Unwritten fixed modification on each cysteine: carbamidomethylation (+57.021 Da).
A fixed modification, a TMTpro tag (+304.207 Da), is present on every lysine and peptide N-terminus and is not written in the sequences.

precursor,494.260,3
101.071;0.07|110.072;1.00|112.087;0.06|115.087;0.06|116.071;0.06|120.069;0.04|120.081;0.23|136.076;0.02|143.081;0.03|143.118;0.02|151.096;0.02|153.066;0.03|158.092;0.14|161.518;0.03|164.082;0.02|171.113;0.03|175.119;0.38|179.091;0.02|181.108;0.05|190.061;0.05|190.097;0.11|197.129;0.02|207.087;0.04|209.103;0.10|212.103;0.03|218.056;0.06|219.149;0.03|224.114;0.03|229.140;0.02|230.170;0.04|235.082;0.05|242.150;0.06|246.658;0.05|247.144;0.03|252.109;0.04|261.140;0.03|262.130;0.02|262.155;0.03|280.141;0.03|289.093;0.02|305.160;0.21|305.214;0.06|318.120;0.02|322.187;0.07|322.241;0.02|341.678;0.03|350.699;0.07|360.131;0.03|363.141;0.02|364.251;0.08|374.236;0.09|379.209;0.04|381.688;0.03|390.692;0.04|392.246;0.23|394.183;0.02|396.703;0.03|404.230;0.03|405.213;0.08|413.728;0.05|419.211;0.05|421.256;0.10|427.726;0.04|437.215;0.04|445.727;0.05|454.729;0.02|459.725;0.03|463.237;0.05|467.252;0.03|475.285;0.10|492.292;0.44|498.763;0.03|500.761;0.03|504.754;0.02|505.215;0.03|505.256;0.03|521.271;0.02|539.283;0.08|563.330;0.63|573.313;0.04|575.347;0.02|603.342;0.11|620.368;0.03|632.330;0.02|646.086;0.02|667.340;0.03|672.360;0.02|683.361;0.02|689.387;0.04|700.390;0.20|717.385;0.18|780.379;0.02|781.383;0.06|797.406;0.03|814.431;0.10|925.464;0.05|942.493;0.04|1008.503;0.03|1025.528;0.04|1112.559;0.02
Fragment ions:
175.119  y1+
322.187  y2+
421.256  y3+
492.292  y4+
563.330  y5+
700.390  y6+
350.699  y6++
814.431  y7+
942.493  y8+
392.246  b1+
539.283  b2+
667.340  b3+
781.383  b4+
459.725  b5++
158.092  y1-NH3+
305.160  y2-NH3+
404.230  y3-NH3+
683.361  y6-NH3+
797.406  y7-NH3+
925.464  y8-NH3+
463.237  y8-NH3++
1025.528  y9-CH4SO+
475.285  b2-CH4SO+
521.271  b2-H2O+
603.342  b3-CH4SO+
717.385  b4-CH4SO+
364.251  a1+
115.087  AA-CO internal
143.081  AA internal
143.118  AV-CO internal
171.113  AV internal
181.108  HA-CO internal
209.103  HA internal
219.149  VF-CO internal
224.114  NH-CO internal
242.150  AAV internal
247.144  VF internal
252.109  NH internal
280.141  HAA internal
379.209  HAAV internal
394.183  NHAA internal
101.071  imm(Q)
110.072  imm(H)
112.087  imm(R-NH3)
120.081  imm(F)
305.214  tag ion
Proposed peptides:
1. SM[+15.9949]QNHAAVFR: high
Monoisotopic mass: 1479.7577 Da; Share of listed intensity explained: 74%; From protein: Succinate dehydrogenase [ubiquinone] flavoprotein subunit, mitochondrial (SDHA, P31040); Protein positions: 518-527; Organism: Homo sapiens; Precursor neutral mass: 1479.758 Da

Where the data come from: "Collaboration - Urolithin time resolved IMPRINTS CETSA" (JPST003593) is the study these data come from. Organism(s): Homo sapiens. The sample: strain: HEK293; material: cells; fraction: 8. Digestion of the proteins employed trypsin. Acquisition: HCD on Q Exactive.